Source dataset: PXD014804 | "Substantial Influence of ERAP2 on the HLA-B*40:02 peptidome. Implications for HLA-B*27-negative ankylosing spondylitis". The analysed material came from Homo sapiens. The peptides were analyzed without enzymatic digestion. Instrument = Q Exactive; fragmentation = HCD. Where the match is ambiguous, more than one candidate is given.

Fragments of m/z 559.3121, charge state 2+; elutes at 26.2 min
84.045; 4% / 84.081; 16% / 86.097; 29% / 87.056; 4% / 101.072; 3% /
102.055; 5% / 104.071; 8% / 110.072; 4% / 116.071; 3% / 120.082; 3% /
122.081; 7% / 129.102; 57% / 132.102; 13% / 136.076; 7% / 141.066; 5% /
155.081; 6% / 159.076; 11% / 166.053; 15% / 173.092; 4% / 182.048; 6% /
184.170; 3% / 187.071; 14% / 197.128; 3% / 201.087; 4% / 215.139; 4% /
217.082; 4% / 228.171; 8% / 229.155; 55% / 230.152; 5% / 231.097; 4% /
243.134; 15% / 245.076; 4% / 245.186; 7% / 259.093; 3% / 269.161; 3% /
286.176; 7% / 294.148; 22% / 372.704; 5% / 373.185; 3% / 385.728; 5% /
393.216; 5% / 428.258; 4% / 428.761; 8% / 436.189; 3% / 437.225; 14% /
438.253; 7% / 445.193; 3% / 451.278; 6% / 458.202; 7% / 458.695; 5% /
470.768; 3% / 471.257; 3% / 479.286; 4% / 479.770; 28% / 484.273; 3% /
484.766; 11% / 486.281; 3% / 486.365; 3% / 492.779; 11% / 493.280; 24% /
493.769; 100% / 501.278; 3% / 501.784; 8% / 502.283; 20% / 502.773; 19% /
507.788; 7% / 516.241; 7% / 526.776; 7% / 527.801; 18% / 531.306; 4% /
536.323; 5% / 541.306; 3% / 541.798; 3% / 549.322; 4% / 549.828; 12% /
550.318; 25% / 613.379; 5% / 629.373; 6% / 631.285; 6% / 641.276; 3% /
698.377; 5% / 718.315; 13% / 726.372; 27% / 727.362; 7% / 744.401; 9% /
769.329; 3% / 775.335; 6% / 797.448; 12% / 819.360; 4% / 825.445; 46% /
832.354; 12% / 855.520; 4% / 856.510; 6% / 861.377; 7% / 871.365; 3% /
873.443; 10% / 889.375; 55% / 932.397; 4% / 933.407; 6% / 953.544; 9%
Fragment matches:
mz,ion
132.102,y1
245.186,y2
451.278,y7 2+
217.082,b2
373.185,b3
501.278,b4
629.373,b5
744.401,b6
372.704,b6 2+
873.443,b7
437.225,b7 2+
493.769,b8 2+
484.766,b8-H2O 2+
84.045,Imm-E-H2O
84.081,Imm-K-NH3
86.097,Imm-L/I
102.055,Imm-E
Rank 1: SERKKDELL
Match confidence: high, 99%
Not ruled out: none found
Modifications: none; Precursor mass error: -3.8 ppm; Explained intensity: 23%; Backbone bonds with an ion: 7 of 8; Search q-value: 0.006; Protein match: tRNA (guanosine(18)-2'-O)-methyltransferase TARBP1 (TARBP1, Q13395); Residues: 318-326; Residues whose order the peaks leave open: S1-E2